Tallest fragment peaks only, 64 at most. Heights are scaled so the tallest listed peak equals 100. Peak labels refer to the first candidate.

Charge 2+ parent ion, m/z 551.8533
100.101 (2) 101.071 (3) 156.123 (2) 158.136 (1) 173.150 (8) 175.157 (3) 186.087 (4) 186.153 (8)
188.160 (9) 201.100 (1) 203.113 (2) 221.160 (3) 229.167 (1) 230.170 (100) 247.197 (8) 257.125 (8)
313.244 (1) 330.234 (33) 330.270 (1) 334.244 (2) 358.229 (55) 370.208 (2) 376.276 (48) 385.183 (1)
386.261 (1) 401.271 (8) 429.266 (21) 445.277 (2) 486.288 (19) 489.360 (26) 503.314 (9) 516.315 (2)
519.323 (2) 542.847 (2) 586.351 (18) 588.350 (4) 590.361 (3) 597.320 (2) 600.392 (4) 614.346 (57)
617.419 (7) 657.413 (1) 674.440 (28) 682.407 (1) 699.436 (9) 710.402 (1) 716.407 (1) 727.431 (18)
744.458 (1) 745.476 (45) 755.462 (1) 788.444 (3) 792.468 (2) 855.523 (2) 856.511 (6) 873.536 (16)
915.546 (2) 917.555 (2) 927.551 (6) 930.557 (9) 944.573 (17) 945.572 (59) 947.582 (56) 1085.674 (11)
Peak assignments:
mz,ion
101.071,imm. Q
186.087,internal GAG
230.170,cleaved tag
257.125,internal AGAG
330.234,a_1
358.229,b_1
376.276,y_1
401.271,a_2
429.266,b_2
486.288,b_3
489.360,y_2
542.847,precursor-H2O^2+
586.351,a_5
597.320,b_5-NH3
600.392,y_4-NH3
614.346,b_5
617.419,y_4
657.413,y_5-NH3
674.440,y_5
699.436,a_6
710.402,b_6-NH3
727.431,b_6
745.476,y_6
Ranking:
#1 [TMT6plex]-QAGAGLK[TMT6plex]: low
#2 [TMT6plex]-QGAAGLK[TMT6plex]: very low

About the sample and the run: Taxon: Homo sapiens. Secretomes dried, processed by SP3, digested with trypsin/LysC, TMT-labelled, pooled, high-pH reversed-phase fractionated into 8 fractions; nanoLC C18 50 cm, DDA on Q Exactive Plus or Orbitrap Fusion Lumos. The digesting enzyme was trypsin.